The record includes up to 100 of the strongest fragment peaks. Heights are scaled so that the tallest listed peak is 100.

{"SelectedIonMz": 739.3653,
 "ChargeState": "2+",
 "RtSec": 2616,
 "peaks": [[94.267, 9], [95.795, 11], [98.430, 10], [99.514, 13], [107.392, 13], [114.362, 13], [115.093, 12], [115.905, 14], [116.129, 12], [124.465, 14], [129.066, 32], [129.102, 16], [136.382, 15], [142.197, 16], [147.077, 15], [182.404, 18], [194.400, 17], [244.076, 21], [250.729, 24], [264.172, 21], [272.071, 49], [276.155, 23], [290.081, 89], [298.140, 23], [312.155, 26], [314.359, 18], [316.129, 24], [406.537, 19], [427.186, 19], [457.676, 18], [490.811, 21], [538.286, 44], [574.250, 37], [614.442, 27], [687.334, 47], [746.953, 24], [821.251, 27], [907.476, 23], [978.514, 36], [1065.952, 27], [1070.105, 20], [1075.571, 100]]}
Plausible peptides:
1. EC[Carbamidomethyl]LPAEEFIIEK, 90%
PTMs: carbamidomethylation on C2; Chemical formula: C66H104N14O22S; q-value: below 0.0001; Observed mass: 1476.716 Da
Fragment ions: 1075.571 -> y9; 290.081 -> b2; 272.071 -> b2-H2O; 687.334 -> PAEEFI internal; 538.286 -> y9++; 574.250 -> PAEEF internal; 978.514 -> y8; 907.476 -> y7; 276.155 -> y2; 298.140 -> PAE internal; 129.102 -> y1-H2O

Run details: The sample was taken from Prevotella intermedia ATCC 25611 = DSM 20706. The sample: strain: ATCC 25611; medium: brain-heart infusion and tryptic soy broth with hemin, vitamin K and cysteine; time: 24 h growth. enzyme=trypsin. Instrument: Orbitrap Fusion Lumos.